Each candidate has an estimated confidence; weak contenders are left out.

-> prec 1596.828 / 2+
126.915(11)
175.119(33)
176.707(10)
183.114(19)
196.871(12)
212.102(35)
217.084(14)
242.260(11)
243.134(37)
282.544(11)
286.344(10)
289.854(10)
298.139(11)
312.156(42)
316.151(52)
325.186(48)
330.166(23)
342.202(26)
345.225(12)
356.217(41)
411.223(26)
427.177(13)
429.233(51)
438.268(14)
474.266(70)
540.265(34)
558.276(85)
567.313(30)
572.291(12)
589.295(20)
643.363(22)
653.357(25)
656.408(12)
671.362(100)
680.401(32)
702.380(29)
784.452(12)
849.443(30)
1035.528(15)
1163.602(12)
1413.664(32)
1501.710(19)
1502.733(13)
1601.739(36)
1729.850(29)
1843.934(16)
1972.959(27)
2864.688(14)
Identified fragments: {"y1 +R": 175.119, "y3 +GL": 345.225, "y4 +E": 474.266, "y5 +D": 589.295, "y6 +L": 702.380, "y7 +F": 849.443, "y8 +W": 1035.528, "y9 +Q": 1163.602, "y11 +SY": 1413.664, "y13 +TS": 1601.739, "y14 +Q": 1729.850, "b3 +ISE": 330.166, "b4 +V": 429.233, "b6 +LE": 671.362, "b7 +L": 784.452, "b2-18": 183.114, "b3-18": 312.156, "b4-18": 411.223, "b6-18": 653.357, "a6": 643.363, "int(PN)": 212.102, "int(SE)": 217.084, "int(LE)": 243.134, "int(SEV-18)": 298.139, "int(SEV)": 316.151, "int(LPN)": 325.186, "int(EVL)": 342.202, "int(LEL)": 356.217, "int(LPNL)": 438.268, "int(PNLIE)": 567.313, "int(PNLIEI)": 680.401}
Top candidate: ISEVLELPNLIEIQTSSYQWFLDEGLR, good
Mods: none; Molecular formula: C146H226N34O46; Calculated monoisotopic mass: 3191.6390 Da; Intensity explained: 75%; Cleavages seen: 15 of 26; Residues whose order the peaks leave open: I1-E3, L5-E6, P8-I13, T15-S16, S17-Y18, G25-L26

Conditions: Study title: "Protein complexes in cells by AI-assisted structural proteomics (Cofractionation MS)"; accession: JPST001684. The sample was obtained from Bacillus subtilis subsp. subtilis str. 168. Recorded for this sample: strain: 168. Proteins were proteolysed with trypsin. Instrument = Q Exactive.